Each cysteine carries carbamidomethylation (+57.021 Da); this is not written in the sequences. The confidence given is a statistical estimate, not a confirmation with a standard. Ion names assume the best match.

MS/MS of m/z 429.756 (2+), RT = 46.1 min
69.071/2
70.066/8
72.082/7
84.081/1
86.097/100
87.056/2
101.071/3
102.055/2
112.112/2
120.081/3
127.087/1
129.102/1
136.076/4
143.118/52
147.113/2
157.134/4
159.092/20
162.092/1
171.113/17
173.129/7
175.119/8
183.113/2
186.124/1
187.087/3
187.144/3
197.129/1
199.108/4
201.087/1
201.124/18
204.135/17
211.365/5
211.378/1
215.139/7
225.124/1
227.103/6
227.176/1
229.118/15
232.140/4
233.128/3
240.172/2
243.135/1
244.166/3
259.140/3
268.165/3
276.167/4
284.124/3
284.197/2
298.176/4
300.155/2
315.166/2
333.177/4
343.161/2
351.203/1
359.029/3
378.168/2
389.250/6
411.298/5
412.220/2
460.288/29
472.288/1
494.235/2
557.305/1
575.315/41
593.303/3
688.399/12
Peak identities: 175.119 [y1] | 276.167 [y2] | 389.250 [y3] | 460.288 [y4] | 575.315 [y5] | 688.399 [y6] | 171.113 [b2] | 284.197 [b3] | 259.140 [y2-NH3] | 557.305 [y5-H2O] | 143.118 [a2] | 187.144 [internal-LT-CO] | 197.129 [internal-LT-H2O] | 201.124 [internal-ID-CO] | 215.139 [internal-LT] | 227.176 [internal-LI] | 229.118 [internal-ID] | 300.155 [internal-IDA] | 86.097 [Imm-L/I]
Proposed sequence: GLIDALTR (prob. 99%)
Modifications: none | Elemental formula: C37H67N11O12 | Calculated monoisotopic mass: 857.4971 Da | Intensity explained: 67% | Cleavages seen: 6 of 7 | Protein's organism: Synechocystis sp. | Measured neutral mass: 857.497 Da | Residues the ladder does not order: G1-L2

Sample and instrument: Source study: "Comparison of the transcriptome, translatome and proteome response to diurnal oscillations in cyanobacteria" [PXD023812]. Sampled organism(s): Synechocystis sp. PCC 6803 substr. GT-I. The sample: strain: PCC 6803 substrain GT-I; material: cells; medium: BG-11; setting: turbidostat photobioreactor, artificial day-night light regime, 7% CO2. Protease used: trypsin. Which instrument and fragmentation? Q Exactive HF and HCD.